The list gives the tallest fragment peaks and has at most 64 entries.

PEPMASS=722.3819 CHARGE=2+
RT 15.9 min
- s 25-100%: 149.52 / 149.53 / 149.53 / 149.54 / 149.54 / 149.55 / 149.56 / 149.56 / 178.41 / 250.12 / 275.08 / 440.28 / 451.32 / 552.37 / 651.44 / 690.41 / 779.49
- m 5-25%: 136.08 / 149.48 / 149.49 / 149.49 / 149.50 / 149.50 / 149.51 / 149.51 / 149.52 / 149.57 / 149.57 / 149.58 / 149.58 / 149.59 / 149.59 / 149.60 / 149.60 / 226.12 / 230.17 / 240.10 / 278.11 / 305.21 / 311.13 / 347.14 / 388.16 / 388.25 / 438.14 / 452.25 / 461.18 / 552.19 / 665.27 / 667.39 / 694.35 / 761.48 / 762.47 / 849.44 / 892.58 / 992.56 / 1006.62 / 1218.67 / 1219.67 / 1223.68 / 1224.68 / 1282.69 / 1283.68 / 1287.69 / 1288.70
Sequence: NYC(cam)NIQVTK(tmtpro)
Posterior probability: 99%
Other possibilities: none close
Intensity explained: 31%
Protein: Coatomer subunit delta (ARCN1, P48444)
Organism: Homo sapiens
Annotation: 136.08 imm(Y), 250.12 a2, 278.11 b2, 305.21 intact tag, 388.16 internal-C(cam)NI, 438.14 b3, 451.32 y1, 552.19 b4, 552.37 y2, 651.44 y3, 665.27 b5, 761.48 y4-H2O, 762.47 y4-NH3, 779.49 y4, 892.58 y5, 1006.62 y6

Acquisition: Taxon: Homo sapiens. Sample conditions: strain: HCT116; material: cell lysate; extract: soluble fraction after 48-58 °C heat gradient; multiplexed treatments: water control, O-acetyl-ADP-ribose, ADP-ribose, nicotinamide, NAD, AMP (1 mM each). The sample was digested using trypsin. Fragmentation: HCD; instrument: Orbitrap Fusion Lumos.